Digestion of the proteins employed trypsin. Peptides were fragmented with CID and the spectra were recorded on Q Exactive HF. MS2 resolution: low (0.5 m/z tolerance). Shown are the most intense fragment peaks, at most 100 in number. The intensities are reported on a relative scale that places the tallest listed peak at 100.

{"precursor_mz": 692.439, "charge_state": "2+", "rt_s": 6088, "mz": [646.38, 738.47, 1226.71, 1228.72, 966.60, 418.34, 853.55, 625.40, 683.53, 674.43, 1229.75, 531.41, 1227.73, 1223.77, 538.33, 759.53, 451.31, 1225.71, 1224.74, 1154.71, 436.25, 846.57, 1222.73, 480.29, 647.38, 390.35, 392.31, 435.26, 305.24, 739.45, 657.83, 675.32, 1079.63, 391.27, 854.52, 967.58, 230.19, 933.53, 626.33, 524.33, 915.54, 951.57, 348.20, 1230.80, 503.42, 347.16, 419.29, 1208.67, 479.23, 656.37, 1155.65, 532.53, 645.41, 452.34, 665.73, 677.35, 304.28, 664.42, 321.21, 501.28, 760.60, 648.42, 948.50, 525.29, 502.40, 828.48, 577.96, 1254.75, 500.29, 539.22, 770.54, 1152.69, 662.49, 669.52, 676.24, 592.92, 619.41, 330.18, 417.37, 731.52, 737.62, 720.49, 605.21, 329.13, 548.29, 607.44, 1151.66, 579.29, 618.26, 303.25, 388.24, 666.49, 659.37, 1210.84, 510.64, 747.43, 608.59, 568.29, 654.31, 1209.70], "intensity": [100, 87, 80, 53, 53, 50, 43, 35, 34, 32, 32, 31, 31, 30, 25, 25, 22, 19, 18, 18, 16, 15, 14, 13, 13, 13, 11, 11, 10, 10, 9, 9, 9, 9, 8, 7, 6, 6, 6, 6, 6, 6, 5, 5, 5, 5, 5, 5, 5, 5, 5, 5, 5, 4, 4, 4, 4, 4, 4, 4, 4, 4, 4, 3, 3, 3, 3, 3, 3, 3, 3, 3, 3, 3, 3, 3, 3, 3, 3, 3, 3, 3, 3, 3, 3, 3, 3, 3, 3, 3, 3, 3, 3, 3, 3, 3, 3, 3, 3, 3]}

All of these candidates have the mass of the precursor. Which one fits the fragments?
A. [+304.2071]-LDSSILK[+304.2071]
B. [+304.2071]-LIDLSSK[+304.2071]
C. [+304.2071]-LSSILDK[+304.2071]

Final answer: B, [+304.2071]-LIDLSSK[+304.2071].

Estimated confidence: 95%
Peak identities: 451.31 y1, 538.33 y2, 625.40 y3, 738.47 y4, 853.55 y5, 966.60 y6, 418.34 b1, 531.41 b2, 646.38 b3, 759.53 b4, 846.57 b5, 933.53 b6, 607.44 y3-18, 720.49 y4-18, 948.50 y6-18, 828.48 b5-18, 915.54 b6-18, 390.35 a1, 503.42 a2, 731.52 a4, 683.53 prec-18^2, 419.29 b1+i, 452.34 y1+i, 532.53 b2+i, 539.22 y2+i, 626.33 y3+i, 647.38 b3+i, 739.45 y4+i, 760.60 b4+i, 854.52 y5+i, 967.58 y6+i